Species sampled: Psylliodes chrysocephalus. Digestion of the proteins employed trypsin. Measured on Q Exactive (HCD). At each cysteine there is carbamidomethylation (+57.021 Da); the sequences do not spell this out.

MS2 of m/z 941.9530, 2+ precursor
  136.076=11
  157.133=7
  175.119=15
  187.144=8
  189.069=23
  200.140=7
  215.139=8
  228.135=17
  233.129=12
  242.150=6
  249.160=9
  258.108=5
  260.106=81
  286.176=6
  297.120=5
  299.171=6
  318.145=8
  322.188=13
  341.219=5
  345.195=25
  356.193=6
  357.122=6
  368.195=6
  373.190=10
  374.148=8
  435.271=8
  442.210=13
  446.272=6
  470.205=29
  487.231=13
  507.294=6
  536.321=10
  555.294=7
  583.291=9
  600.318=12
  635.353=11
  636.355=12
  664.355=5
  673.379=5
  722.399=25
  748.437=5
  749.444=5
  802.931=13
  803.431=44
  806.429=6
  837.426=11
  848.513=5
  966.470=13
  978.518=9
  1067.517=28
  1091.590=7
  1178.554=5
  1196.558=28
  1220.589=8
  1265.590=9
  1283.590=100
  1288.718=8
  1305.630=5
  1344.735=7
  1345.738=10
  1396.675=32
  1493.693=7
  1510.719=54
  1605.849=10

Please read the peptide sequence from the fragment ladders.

Taking the precursor at m/z 941.9530 with its charge of 2+, we get a neutral mass of 1881.891 Da.

Here is the y series, read from the C-terminus and starting from water plus a proton (19.018):
y1 175.119: +156.101 = R
y2 322.188: +147.069 = F
y3 435.271: +113.083 = L/I
y4 536.321: +101.050 = T
y5 722.399: +186.078 = W
y6 837.426: +115.027 = D
y7 966.470: +129.044 = E
y8 1067.517: +101.047 = T
y9 1196.558: +129.041 = E
y10 1283.590: +87.032 = S
y11 1396.675: +113.085 = L/I
y12 1510.719: +114.044 = N
End of the y ladder to MH+: 372.18 = unidentified residues

b ions in order from the N-terminus, measured from a proton (1.007):
b2 189.069: +188.062 = a mass that would fit G + M, or S + T
b3 260.106: +71.037 = A
b4 373.190: +113.084 = L/I
b5 487.231: +114.041 = N
b6 600.318: +113.087 = L/I

Combined: [188.062 Da]ALNLSETEDWTLFR. These steps give only the mass of each gap. Any L could be I.

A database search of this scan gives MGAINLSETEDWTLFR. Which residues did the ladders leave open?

- MG: calculated 188.062, observed 188.062
Peptide mass: 1881.893 Da (calculated).

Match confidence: 0.99
Fragment assignments: y10 (1283.590); b3 (260.106); y12 (1510.719); y11 (1396.675); b5-NH3 (470.205); y9 (1196.558); y8 (1067.517); y5 (722.399); a4 (345.195); b2 (189.069); int IN (228.135); y1 (175.119); y2 (322.188); y7 (966.470); b5 (487.231); b6 (600.318); y6 (837.426); y4 (536.321); b4 (373.190); b6-NH3 (583.291); y10-H2O (1265.590); int TL-CO (187.144); int TL (215.139); y3 (435.271); int IN-CO (200.140); y12-NH3 (1493.693); int GAIN (356.193); int AIN (299.171); int GAI (242.150); y9-H2O (1178.554); int INL (341.219)